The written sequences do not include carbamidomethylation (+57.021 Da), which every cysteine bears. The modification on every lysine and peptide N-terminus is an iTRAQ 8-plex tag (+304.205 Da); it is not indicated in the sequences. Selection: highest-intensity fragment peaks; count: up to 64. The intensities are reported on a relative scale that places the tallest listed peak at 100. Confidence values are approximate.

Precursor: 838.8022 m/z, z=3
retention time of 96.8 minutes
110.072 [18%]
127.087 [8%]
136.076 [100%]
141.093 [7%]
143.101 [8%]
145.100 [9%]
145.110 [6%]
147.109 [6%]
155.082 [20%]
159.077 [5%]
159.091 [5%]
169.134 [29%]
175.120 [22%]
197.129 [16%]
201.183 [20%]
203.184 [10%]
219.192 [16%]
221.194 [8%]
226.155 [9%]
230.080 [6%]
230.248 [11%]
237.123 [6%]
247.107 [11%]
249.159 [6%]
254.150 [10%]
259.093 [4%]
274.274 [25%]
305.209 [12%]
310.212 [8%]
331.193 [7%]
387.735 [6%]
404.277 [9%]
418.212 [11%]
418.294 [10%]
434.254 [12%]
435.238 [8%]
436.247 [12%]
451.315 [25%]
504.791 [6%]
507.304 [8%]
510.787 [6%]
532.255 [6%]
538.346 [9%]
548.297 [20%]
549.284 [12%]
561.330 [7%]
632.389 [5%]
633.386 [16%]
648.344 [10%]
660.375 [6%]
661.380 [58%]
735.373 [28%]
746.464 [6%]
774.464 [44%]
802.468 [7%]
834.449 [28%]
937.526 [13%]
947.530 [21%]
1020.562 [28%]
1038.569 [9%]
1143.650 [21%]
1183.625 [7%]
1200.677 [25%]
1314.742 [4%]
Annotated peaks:
175.120 y1
435.238 y3
549.284 y4
648.344 y5
735.373 y6
834.449 y7
947.530 y8
1143.650 y10
1200.677 y11
434.254 b1
548.297 b2
661.380 b3
774.464 b4
937.526 b5
1038.569 b6
1314.742 b8
418.212 y3-NH3
532.255 y4-NH3
1020.562 b6-H2O
1183.625 b7-H2O
633.386 a3
127.087 internal-GP-CO
155.082 internal-GP
169.134 internal-PV-CO
197.129 internal-PV
254.150 internal-GPV
310.212 internal-PVL
136.076 imm(Y)
305.209 whole tag
Candidate: ENLIYTYIGPVLVSVNPYR - 99%
Calculated mass: 2513.3837 Da; From protein: Unconventional myosin-Ic (MYO1C, O00159); Location: 73-91; Species: Homo sapiens; Observed mass: 2513.385 Da

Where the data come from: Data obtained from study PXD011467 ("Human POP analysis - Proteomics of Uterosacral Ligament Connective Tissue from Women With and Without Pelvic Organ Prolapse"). The sample originates from Homo sapiens. Experimental condition: material: uterosacral ligament connective tissue. The protein sample was treated with trypsin for digestion. Mass spectrometer: Q Exactive.